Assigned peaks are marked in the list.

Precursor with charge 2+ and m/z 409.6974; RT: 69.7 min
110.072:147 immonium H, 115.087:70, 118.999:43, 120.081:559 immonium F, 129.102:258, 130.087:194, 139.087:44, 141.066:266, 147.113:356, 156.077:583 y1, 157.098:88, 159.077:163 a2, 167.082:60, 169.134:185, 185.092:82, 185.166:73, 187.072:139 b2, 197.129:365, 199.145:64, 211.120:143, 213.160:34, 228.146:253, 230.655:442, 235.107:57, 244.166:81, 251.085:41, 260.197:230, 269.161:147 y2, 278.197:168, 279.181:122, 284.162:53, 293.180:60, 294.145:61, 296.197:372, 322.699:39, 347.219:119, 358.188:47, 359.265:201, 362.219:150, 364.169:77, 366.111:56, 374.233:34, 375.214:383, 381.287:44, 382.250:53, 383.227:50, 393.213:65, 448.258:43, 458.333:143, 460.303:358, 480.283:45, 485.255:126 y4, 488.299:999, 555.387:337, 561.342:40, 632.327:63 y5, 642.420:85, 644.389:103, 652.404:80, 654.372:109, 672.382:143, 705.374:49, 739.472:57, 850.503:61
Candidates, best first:
  ADFCIIH - 75%

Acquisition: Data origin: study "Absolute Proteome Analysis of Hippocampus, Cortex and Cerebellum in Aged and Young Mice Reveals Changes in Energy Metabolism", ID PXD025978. The sample was taken from Mus musculus. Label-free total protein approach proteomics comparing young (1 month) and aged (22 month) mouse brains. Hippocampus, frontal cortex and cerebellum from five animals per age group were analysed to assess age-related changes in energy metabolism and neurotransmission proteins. Conditions of this sample: strain: C57BL/10J; extract: SDS lysate, MED FASP LysC and trypsin digest. Cleaved with trypsin. Tandem mass spectra were obtained on Q Exactive HF by means of HCD fragmentation.